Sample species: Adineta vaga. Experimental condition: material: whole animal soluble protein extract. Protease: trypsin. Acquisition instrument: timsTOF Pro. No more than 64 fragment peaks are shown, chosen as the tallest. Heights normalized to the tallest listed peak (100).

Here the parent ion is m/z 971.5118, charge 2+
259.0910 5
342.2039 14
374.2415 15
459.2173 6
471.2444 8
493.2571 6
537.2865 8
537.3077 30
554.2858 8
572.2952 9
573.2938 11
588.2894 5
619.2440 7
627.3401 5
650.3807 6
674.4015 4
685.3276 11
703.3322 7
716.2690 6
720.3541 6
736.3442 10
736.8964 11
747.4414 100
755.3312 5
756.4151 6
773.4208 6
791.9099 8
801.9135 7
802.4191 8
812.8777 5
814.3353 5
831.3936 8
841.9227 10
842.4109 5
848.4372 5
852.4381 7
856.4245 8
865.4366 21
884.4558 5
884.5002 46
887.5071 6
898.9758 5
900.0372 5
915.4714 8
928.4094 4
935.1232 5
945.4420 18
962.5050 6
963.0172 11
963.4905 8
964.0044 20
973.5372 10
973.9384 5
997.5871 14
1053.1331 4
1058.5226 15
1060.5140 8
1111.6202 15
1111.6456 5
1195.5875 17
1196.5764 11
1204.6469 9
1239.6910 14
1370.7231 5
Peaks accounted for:
- y3 +NIK, 374.2415
- y4 +Y, 537.3077
- y5 +I, 650.3807
- y6 +P, 747.4414
- y7 +H, 884.5002
- y8 +I, 997.5871
- y9 +N, 1111.6202
- y10 +Q, 1239.6910
- y11 +M, 1370.7231
- y14^2+ +EET, 865.4366
- b3 +IVE, 342.2039
- b4 +E, 471.2444
- b5 +T, 572.2952
- b6 +M, 703.3322
- b7 +Q, 831.3936
- b8 +N, 945.4420
- b9 +I, 1058.5226
- b10 +H, 1195.5875
- b14^2+, 841.9227
- y13-18^2+, 791.9099
- y14-18^2+, 856.4245
- b5-18, 554.2858
- b6-18, 685.3276
- b8-17, 928.4094
- p-18^2+, 962.5050
- int EE, 259.0910
- int QNIH, 493.2571
Potential peptides: {"IVEETMQNIHPIYNIK": "near certain"}
Theoretical neutral mass: 1941.0030 Da
Share of listed intensity explained: 62%
Bonds covered: 13 of 15
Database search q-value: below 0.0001
Residues the ladder does not order: I1-V2, I15-K16